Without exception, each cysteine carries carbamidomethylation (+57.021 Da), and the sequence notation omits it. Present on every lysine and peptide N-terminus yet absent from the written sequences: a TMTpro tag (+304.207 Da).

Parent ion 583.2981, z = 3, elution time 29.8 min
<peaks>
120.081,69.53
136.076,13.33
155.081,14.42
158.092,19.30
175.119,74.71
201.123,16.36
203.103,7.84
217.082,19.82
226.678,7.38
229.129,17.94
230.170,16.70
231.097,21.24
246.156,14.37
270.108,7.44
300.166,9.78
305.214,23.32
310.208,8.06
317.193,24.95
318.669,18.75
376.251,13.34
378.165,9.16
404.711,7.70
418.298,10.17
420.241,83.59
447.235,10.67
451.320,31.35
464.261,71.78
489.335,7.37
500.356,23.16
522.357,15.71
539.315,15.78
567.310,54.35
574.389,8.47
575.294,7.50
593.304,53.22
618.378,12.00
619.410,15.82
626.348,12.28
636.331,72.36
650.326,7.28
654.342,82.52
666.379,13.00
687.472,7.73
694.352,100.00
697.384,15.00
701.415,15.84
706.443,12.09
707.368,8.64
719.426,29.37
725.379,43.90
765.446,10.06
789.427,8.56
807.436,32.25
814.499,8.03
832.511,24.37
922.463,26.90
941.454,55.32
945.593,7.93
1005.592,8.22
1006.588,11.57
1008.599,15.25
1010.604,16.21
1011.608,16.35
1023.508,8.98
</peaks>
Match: DFSATDLTEFAAR
Confidence in the match: 99%
Modifications: only the fixed ones
Calculated monoisotopic mass: 1746.8749 Da
Intensity explained: 70%
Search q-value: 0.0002
Organism: Mus musculus
Stretches of unproven order: none
Fragment annotation:
imm. F 120.08
y(1)-NH3 158.09
y(1) 175.12
int. TE-CO 203.10
int. TD 217.08
y(2)-NH3 229.13
int. TE 231.10
y(2) 246.16
y(3)-NH3 300.17
cleaved tag 305.21
y(3) 317.19
int. TEF 378.17
b(1) 420.24
y(4)-NH3 447.24
y(4) 464.26
a(2) 539.32
b(2) 567.31
y(5)-H2O 575.29
y(5) 593.30
a(3) 626.35
b(3)-H2O 636.33
b(3) 654.34
y(6) 694.35
a(4) 697.38
b(4)-H2O 707.37
b(4) 725.38
y(7)-H2O 789.43
y(7) 807.44
y(8) 922.46
b(6) 941.45
y(9) 1023.51

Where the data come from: Origin (species): Mus musculus. Recorded for this sample: strain: C57BL/6J; material: embryonic heart ventricle; time: embryonic day 15.5; multiplexed genotypes: wild type and homozygous Actn2 p.Met228Thr (6 each). The protease used was trypsin. Instrument used: Q Exactive HF.